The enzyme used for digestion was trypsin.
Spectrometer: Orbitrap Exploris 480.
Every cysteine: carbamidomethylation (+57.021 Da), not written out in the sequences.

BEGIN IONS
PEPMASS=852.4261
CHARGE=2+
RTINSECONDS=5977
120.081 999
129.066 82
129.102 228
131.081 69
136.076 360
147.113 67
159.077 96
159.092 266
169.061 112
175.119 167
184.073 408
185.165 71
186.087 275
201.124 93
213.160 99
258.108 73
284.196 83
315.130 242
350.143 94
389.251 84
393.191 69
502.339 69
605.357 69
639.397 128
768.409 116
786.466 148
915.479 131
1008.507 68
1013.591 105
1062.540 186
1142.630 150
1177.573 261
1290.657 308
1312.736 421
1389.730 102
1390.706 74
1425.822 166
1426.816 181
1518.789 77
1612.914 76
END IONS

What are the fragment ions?
175.119: y1 +R
393.191: y3 +MS
768.409: y6 +YLV
915.479: y7 +F
1062.540: y8 +F
1177.573: y9 +D
1290.657: y10 +L
1389.730: y11 +V
1518.789: y12 +E
186.087: b2 +GQ
315.130: b3 +E
169.061: b2-NH3
185.165: internal VL-CO
213.160: internal VL
258.108: internal QE
120.081: imm F
136.076: imm Y

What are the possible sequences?
GQEVLDFFYLVMSR
Probability: 99%
Next best: -
Probable second peptide in the scan: TGFGSAAGEYWLGLENLFHLTLR/3 at m/z 851.44, with b2 159.077, y3 389.251, y4 502.339, y5 639.397, y6 786.466, y8 1013.591, y9 1142.630, y11 1312.736, y12 1425.822